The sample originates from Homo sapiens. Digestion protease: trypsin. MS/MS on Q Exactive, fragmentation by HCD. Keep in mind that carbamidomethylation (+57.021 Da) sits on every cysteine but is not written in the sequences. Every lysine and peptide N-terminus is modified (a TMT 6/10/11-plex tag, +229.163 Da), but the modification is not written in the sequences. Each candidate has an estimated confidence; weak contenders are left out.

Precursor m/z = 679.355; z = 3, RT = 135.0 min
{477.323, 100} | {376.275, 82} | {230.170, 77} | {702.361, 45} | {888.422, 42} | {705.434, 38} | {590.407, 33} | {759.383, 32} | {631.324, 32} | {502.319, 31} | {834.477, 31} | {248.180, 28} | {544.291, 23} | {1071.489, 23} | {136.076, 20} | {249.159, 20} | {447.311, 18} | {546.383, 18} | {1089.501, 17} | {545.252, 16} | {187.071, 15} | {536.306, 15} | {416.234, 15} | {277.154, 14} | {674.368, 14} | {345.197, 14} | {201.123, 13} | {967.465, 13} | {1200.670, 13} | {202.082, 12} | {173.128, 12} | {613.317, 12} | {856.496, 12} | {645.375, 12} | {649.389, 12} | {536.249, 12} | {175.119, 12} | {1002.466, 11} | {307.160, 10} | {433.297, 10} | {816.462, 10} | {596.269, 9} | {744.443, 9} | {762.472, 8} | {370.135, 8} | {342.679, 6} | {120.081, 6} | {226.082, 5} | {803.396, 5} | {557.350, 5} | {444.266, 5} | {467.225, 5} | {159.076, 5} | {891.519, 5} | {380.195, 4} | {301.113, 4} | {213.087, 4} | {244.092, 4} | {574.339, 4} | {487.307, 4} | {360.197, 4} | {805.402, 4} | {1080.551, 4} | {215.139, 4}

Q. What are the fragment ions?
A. 159.076 [int(SA)], 173.128 [int(SL-CO)], 187.071 [int(GE)], 201.123 [int(SL)], 202.082 [int(NS)], 215.139 [int(LT)], 226.082 [int(EN-H2O)], 230.170 [cleaved tag], 244.092 [int(EN)], 301.113 [int(GEN)], 376.275 [y1], 416.234 [b2], 477.323 [y2], 544.291 [b3], 590.407 [y3], 613.317 [b4-H2O], 631.324 [b4], 674.368 [a5], 702.361 [b5], 705.434 [y4], 759.383 [b6], 816.462 [y5-H2O], 834.477 [y5], 888.422 [b7], 1002.466 [b8], 1071.489 [b9-H2O], 1089.501 [b9]

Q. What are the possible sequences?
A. {"GEQSAGENSLEDLTK": "99%"}

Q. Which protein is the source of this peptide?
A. Arf-GAP with SH3 domain, ANK repeat and PH domain-containing protein 1 (ASAP1, Q9ULH1), residues 425 to 439.